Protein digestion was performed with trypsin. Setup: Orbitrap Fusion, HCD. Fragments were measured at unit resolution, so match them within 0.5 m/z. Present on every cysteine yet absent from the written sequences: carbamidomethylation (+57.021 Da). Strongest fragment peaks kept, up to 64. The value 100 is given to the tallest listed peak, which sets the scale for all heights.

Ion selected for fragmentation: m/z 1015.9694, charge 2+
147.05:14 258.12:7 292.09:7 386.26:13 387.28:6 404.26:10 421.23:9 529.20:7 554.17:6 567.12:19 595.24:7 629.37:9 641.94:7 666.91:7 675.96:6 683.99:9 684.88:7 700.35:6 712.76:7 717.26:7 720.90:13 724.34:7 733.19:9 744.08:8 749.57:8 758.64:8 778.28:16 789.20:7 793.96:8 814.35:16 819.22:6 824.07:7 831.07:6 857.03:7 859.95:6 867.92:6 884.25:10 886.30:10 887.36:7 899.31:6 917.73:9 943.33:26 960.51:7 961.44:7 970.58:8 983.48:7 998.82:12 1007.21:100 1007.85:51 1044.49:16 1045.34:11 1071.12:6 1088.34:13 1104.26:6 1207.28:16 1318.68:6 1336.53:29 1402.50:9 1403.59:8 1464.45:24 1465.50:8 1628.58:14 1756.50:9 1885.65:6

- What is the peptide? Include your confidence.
  RTEELANETYEQYQEK
Confidence: almost certain, 99%

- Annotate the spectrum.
  147.05 [y1]; 386.26 [y3-H2O]; 404.26 [y3]; 567.12 [y4]; 629.37 [b5]; 700.35 [b6]; 758.64 [y12++]; 814.35 [b7]; 824.07 [y6]; 943.33 [b8]; 1007.21 [precursor-H2O++]; 1007.85 [precursor-NH3++]; 1044.49 [b9]; 1045.34 [b9 isotope]; 1088.34 [y8]; 1207.28 [b10]; 1318.68 [b11-H2O]; 1336.53 [b11]; 1402.50 [y11]; 1403.59 [y11 isotope]; 1464.45 [b12]; 1465.50 [b12 isotope]